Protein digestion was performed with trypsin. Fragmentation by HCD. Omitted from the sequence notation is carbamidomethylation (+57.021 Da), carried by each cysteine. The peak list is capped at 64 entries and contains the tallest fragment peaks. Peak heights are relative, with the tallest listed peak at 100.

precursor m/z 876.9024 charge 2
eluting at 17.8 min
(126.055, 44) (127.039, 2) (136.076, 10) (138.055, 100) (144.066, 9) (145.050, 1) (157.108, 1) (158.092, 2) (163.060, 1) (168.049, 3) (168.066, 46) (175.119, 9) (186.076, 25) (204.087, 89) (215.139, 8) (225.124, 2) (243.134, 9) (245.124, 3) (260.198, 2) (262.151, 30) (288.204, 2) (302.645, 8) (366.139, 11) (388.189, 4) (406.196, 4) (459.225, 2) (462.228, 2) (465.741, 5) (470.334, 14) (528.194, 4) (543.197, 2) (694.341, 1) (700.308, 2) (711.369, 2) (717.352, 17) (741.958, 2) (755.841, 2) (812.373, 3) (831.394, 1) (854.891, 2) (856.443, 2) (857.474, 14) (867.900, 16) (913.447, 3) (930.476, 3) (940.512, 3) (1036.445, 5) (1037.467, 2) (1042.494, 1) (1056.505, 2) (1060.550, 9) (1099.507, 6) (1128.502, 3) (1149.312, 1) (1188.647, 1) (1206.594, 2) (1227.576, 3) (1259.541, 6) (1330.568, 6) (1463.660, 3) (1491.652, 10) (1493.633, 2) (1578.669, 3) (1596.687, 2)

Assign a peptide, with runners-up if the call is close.
1) ELYACGEGRPGTAESR (99%)

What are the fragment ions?
y1 175.12 | y2 262.15 | y4 462.23 | y7 717.35 | y9 930.48 | y9^2 465.74 | y14^2 755.84 | y15^2 812.37 | b2 243.13 | b3 406.20 | b9 1036.45 | b14 1491.65 | b15 1578.67 | y1-18 157.11 | y1-17 158.09 | y2-17 245.12 | y9-17 913.45 | y10-17 1042.49 | y11-17 1099.51 | y12-17 1259.54 | y13-17 1330.57 | y14-17 1493.63 | b2-18 225.12 | b3-18 388.19 | b4-18 459.23 | a2 215.14 | a14 1463.66 | precursor-18^2 867.90 | immonium Y 136.08